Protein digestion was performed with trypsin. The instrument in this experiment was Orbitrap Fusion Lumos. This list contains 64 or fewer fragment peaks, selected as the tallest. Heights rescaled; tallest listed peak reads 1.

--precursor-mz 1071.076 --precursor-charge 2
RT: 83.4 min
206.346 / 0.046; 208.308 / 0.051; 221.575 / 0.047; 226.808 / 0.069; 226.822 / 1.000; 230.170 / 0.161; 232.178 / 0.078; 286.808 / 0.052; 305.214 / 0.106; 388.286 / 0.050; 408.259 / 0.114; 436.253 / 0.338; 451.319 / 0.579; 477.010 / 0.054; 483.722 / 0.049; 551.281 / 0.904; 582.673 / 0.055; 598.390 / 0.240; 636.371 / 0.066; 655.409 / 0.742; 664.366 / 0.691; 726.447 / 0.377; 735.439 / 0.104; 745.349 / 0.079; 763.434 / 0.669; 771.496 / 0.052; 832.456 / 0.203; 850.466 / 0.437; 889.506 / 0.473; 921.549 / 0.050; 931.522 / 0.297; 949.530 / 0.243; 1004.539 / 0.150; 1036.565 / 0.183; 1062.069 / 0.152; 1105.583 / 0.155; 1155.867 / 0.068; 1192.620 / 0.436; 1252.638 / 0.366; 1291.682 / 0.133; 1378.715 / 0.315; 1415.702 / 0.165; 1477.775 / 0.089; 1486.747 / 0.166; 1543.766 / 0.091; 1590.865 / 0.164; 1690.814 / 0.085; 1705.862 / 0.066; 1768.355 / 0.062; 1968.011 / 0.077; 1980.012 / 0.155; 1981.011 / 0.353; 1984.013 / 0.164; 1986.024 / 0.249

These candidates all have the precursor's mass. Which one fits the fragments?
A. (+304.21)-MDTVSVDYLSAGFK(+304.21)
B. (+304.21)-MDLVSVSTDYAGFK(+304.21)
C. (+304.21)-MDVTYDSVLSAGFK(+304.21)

Answer: B ((+304.21)-MDLVSVSTDYAGFK(+304.21)). b and y ions matched in the spectrum: 11 for A, 24 for B and 11 for C.

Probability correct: 99%
Peak identities:
y(1)	451.319
y(2)	598.390
y(3)	655.409
y(4)	726.447
y(5)	889.506
y(6)	1004.539
y(7)	1105.583
y(8)	1192.620
y(9)	1291.682
y(10)	1378.715
y(11)	1477.775
y(12)	1590.865
b(1)	436.253
b(2)	551.281
b(3)	664.366
b(4)	763.434
b(5)	850.466
b(6)	949.530
b(7)	1036.565
b(9)	1252.638
b(10)	1415.702
b(11)	1486.747
b(12)	1543.766
b(13)	1690.814
b(5)-H2O	832.456
b(6)-H2O	931.522
a(1)	408.259
a(3)	636.371
a(4)	735.439
parent-H2O^2	1062.069
tag ion	305.214